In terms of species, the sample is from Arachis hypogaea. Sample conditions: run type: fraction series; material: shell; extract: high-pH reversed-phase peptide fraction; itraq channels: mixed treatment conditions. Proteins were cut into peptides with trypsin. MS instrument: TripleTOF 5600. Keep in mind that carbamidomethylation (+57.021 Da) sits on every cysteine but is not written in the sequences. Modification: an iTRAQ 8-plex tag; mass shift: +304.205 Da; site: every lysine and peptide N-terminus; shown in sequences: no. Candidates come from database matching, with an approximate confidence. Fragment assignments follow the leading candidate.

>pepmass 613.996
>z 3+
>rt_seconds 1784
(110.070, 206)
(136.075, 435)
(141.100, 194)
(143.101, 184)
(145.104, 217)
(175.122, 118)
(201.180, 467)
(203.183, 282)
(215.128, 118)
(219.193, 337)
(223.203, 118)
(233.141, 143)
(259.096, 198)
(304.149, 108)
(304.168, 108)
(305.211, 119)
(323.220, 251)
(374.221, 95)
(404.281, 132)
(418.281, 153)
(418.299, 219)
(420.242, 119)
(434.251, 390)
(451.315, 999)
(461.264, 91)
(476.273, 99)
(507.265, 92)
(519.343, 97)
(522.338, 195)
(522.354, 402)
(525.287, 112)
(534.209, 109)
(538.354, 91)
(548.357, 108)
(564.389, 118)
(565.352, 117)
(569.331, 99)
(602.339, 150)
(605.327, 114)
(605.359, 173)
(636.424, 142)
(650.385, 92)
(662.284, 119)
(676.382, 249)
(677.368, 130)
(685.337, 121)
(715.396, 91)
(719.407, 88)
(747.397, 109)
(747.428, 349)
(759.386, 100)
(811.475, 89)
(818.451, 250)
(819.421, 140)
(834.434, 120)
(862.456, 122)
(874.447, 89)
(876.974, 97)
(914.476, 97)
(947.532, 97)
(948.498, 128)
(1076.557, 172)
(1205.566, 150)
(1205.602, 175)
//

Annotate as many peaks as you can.
451.315: y1
522.354: y2
434.251: b1
676.382: b3
747.428: b4
818.451: b5
947.532: b6
1076.557: b7
1205.602: b8
374.221: y4-NH3 2+
519.343: a2
305.211: whole tag

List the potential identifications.
1) ELEAAEEEIAK (prob. 99%)

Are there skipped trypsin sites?
Missed sites: 0.

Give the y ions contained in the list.
y1 and y2.

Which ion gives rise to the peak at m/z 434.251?
The ion b1 accounts for m/z 434.251: the first residue (E), charge 1+.

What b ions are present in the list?
b1, b3, b4, b5, b6, b7 and b8.